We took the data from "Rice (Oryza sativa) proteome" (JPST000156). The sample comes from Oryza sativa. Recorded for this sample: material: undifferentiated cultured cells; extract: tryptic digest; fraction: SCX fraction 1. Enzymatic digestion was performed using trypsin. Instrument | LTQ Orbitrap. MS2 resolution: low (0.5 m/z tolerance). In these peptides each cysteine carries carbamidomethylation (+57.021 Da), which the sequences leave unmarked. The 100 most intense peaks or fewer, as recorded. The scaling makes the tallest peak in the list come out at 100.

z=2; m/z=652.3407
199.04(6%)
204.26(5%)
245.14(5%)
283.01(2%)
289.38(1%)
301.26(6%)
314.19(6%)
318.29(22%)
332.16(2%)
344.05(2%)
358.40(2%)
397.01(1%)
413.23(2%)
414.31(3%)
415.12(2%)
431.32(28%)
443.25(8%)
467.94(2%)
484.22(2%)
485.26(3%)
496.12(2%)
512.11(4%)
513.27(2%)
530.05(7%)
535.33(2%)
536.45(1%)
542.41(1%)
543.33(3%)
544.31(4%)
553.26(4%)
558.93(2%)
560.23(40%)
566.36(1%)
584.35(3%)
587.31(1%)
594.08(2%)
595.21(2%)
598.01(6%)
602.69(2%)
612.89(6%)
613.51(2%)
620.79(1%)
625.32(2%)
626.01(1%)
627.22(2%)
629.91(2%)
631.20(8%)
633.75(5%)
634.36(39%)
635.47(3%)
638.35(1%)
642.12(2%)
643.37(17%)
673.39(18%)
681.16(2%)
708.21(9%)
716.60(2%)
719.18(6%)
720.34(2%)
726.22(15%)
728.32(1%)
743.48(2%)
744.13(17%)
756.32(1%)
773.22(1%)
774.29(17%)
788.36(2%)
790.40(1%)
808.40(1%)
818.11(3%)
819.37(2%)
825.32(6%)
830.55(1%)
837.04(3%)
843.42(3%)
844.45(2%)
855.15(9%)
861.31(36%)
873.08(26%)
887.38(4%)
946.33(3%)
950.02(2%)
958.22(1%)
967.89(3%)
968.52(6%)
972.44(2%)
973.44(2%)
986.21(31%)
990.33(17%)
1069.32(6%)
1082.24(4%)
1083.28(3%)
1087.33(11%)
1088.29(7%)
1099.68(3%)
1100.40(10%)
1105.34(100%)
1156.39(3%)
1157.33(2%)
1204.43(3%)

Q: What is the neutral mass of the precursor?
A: Evaluating 2 × (m/z − 1.00728) gives 1302.667 Da.

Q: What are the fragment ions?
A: 318.29 y3, 560.23 y5, 673.39 y6, 774.29 y7, 861.31 y8, 990.33 y9, 1105.34 y10, 553.26 y10(2+), 1204.43 y11, 199.04 b2, 314.19 b3, 443.25 b4, 530.05 b5, 631.20 b6, 744.13 b7, 873.08 b8, 986.21 b9, 1100.40 b10, 843.42 y8-18, 972.44 y9-18, 1087.33 y10-18, 512.11 b5-18, 726.22 b7-18, 855.15 b8-18, 431.32 y4 or y8(2+), 643.37 p-18(2+), 844.45 y8-18 M+1

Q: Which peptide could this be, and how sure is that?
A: VVDESTLEINGK
Posterior probability: 99%

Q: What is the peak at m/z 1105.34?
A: m/z 1105.34 is identified as y10, representing the last 10 residues (DESTLEINGK), charge 1+.

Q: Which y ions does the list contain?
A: y3, y5, y6, y7, y8, y9, y10 and y11.

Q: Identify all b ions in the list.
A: b2, b3, b4, b5, b6, b7, b8, b9 and b10.

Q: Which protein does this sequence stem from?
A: Glyceraldehyde-3-phosphate dehydrogenase (Os06g0666600, A0A0P0X033), residues 138 to 149; the same sequence is also encoded elsewhere (other genes: 1).